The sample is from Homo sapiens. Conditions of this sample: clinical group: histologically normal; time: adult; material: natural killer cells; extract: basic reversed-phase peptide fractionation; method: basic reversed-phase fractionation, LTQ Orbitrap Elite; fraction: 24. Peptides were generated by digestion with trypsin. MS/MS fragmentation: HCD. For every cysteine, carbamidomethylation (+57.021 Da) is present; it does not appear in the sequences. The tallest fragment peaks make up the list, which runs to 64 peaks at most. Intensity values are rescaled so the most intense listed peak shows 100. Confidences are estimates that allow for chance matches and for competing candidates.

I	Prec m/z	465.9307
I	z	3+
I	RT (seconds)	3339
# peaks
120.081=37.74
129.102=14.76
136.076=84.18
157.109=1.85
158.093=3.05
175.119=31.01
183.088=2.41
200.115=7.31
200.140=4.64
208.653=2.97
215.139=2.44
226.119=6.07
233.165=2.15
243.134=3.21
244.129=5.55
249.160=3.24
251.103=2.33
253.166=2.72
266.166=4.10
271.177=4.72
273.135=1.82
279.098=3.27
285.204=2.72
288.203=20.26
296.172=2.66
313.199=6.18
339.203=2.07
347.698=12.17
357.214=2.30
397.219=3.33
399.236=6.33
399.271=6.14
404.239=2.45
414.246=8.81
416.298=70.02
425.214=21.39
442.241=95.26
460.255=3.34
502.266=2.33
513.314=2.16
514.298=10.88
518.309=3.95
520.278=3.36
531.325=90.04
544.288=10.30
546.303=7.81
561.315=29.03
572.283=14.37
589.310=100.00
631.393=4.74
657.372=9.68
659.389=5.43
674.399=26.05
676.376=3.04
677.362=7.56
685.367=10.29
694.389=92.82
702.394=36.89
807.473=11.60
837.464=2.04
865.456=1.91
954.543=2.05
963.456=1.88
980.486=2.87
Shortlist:
1. (carb)-RLEFLYDKLR, probability 99%
Formula: C64H102N18O17
Theoretical neutral mass: 1394.7670 Da
Mass error: +2.3 ppm
Explained intensity: 91%
Backbone bonds with an ion: 9 of 9
Protein's organism: Homo sapiens
Order not fixed by the main ion series: none
Explained peaks:
F immonium: 120.081
Y immonium: 136.076
y1-H2O: 157.109
y1-NH3: 158.093
y1: 175.119
b1: 200.115
y3-NH3++: 200.140
y3++: 208.653
internal-LE-CO: 215.139
internal-LE: 243.134
internal-DK: 244.129
internal-YD-CO: 251.103
y4++: 266.166
y2-NH3: 271.177
internal-YD: 279.098
a2: 285.204
y2: 288.203
b2-NH3: 296.172
b2: 313.199
y5++: 347.698
internal-DKL: 357.214
y3-NH3: 399.271
y6++: 404.239
a3: 414.246
y3: 416.298
b3-NH3: 425.214
b3: 442.241
precursor-NH3+++: 460.255
y4-H2O: 513.314
y4-NH3: 514.298
internal-LYDK: 520.278
y4: 531.325
a4: 561.315
b4-NH3: 572.283
b4: 589.310
a5: 674.399
y5-H2O: 676.376
y5-NH3: 677.362
b5-NH3: 685.367
y5: 694.389
b5: 702.394
y6: 807.473
a6: 837.464
b6: 865.456
y7: 954.543
b7-NH3: 963.456
b7: 980.486